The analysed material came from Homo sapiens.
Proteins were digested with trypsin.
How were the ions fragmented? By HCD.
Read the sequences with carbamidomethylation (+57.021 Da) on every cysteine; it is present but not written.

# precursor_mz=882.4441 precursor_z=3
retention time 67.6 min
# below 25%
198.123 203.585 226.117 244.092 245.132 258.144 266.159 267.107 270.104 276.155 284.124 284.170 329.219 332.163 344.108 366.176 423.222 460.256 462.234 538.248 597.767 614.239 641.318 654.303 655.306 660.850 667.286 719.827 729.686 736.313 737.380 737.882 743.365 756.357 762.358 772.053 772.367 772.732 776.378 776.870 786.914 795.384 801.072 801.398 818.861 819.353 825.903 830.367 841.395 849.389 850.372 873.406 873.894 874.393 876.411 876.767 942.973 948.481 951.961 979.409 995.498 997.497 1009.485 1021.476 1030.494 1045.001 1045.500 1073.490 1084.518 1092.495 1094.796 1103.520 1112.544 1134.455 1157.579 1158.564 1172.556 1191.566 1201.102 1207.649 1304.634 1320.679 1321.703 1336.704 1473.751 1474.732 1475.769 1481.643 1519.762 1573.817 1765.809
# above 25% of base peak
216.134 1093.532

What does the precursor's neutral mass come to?
Subtract 1.00728 from the m/z and multiply the result by 3: 2644.310 Da.

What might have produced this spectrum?
1) MISKPADSQDVHELVLSKEDFEK - 0.99

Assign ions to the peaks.
int SK-H2O 198.12
int SK 216.13
int QD 244.09
b2 245.13
y2-H2O 258.14
int HE 267.11
y2 276.16
int PAD 284.12
int ISK 329.22
b3 332.16
int VHE 366.18
y3 423.22
b4 460.26
y4 538.25
int PADSQD 614.24
b12++ 655.31
y5 667.29
b13++ 719.83
y12++ 737.38
b7 743.37
y20+++ 772.05
b14++ 776.38
y13++ 786.91
y6 795.38
b15++ 825.90
precursor-NH3+++ 876.77
y16-H2O++ 942.97
y16++ 951.96
y8 995.50
y17++ 1009.49
y18++ 1045.00
a10 1045.50
b10 1073.49
y19-H2O++ 1084.52
y19++ 1093.53
b20-NH3++ 1103.52
y20++ 1157.58
b11 1172.56
y21++ 1201.10
y10 1207.65
y11 1336.70
y12 1473.75